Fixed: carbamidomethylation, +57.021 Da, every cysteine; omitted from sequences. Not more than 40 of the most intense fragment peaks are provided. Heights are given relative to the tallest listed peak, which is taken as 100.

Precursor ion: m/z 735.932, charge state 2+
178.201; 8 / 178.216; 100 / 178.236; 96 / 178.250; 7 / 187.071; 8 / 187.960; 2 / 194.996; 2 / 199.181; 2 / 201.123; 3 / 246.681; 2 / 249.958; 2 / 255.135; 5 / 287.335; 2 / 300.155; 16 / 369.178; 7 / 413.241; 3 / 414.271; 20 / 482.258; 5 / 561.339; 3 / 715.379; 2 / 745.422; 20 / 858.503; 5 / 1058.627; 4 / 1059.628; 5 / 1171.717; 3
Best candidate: DALITVLPSFPGIK, confident, 99%
Molecular formula: C70H115N15O19
Monoisotopic mass: 1469.8494 Da
Explained intensity: 26%
Bonds covered: 7 of 13
Observed mass: 1469.849 Da
Termini: one end was not made by the enzyme
Stretches of unproven order: D1-A2, T5-V6, P8-S9, P11-K14
Ion assignments: 187.071 b2; 300.155 b3; 413.241 b4; 414.271 y4; 561.339 y5; 745.422 y7; 858.503 y8; 1058.627 y10; 1059.628 y10 M+1; 1171.717 y11

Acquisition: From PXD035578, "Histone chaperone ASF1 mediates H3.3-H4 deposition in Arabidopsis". Species sampled: Arabidopsis thaliana. The study asks whether the Arabidopsis histone chaperone ASF1 works with the HIRA (H3.3) or CAF-1 (H3.1) deposition pathway. Immunoprecipitation-mass spectrometry of tagged ASF1A and ASF1B from inflorescences identified interacting proteins, alongside genetic, chromatin and transcriptomic analyses of asf1 mutants. Sample conditions: strain: Col-0; method: IP-MS, 140 min gradient, Orbitrap. Protein cleavage by trypsin. Fragment ions were generated by HCD.